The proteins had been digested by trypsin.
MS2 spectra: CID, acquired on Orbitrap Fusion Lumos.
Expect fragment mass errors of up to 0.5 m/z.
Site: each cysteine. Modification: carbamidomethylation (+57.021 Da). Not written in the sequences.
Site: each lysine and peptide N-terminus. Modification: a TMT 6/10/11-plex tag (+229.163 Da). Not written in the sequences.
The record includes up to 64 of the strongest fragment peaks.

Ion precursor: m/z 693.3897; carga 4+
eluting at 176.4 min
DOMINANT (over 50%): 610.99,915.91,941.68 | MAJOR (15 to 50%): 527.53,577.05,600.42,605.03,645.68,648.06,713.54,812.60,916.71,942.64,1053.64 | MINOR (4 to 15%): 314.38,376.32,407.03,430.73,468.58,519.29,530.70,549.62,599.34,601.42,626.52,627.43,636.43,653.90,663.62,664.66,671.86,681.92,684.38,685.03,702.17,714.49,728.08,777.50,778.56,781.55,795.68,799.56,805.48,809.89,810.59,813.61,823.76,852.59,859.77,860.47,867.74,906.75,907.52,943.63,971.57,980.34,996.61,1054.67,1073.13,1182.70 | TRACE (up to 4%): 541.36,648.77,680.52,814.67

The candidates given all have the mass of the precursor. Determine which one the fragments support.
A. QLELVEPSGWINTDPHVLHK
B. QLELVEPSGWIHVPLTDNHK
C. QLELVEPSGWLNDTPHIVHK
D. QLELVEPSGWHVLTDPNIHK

(B)
How many b and y ions does each candidate match? 21 for A, 27 for B, 19 for C and 22 for D.

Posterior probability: 99%
Assignments: 610.99 is y14+++; 915.91 is y14++; 941.68 is b6+; 645.68 is y9++; 527.53 is y7++; 942.64 is b6+ isotope; 713.54 is b4+; 812.60 is b5+; 577.05 is y8++; 1053.64 is y7+; 600.42 is b3+; 714.49 is b4+ isotope; 823.76 is y12++; 376.32 is y1+; 1054.67 is y7+ isotope; 813.61 is b5+ isotope; 859.77 is b13++; 685.03 is b10++; 653.90 is y15+++; 314.38 is y3++; 702.17 is y10++; 601.42 is b3+ isotope; 1182.70 is b9+; 627.43 is y3+